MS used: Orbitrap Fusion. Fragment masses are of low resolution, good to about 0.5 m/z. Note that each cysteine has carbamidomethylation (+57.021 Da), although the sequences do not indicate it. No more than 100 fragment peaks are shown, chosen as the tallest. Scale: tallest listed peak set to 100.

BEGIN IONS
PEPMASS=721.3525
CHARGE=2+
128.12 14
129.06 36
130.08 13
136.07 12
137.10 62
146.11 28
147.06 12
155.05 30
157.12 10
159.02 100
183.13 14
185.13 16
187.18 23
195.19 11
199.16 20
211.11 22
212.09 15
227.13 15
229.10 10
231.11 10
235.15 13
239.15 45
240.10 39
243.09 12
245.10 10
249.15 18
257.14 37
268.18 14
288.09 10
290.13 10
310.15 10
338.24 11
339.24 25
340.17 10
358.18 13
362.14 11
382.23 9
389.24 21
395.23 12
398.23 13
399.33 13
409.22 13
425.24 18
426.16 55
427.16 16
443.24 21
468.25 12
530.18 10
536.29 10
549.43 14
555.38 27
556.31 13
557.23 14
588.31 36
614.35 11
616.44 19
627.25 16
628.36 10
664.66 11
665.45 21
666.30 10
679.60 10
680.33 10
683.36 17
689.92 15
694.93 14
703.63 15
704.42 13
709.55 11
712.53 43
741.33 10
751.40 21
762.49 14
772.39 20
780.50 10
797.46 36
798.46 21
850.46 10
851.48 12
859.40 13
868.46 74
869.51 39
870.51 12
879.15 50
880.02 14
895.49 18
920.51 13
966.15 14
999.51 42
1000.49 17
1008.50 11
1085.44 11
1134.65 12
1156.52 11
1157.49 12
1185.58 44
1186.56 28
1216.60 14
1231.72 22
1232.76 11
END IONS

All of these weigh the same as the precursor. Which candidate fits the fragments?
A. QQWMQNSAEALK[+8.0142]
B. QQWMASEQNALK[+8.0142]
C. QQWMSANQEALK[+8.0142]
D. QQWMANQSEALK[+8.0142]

(D)

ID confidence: near certain
Matched peaks:
y1-H2O 137.10
y1 155.05
imm(W) 159.02
a2 229.10
b2-H2O 239.15
b2 257.14
y2 268.18
y3 339.24
b3-H2O 425.24
b3-NH3 426.16
b3-NH3 iso1 427.16
b3 443.24
y4 468.25
y5 555.38
b4-NH3 557.23
b5-H2O 627.25
y6 683.36
parent-H2O++ 712.53
b6-H2O 741.33
y7 797.46
y7 iso1 798.46
y8-H2O 850.46
y8-NH3 851.48
y8 868.46
y8 iso1 869.51
y9 999.51
y9 iso1 1000.49
b9-H2O 1085.44
b10-H2O 1156.52
b10-NH3 1157.49
y10 1185.58
y10 iso1 1186.56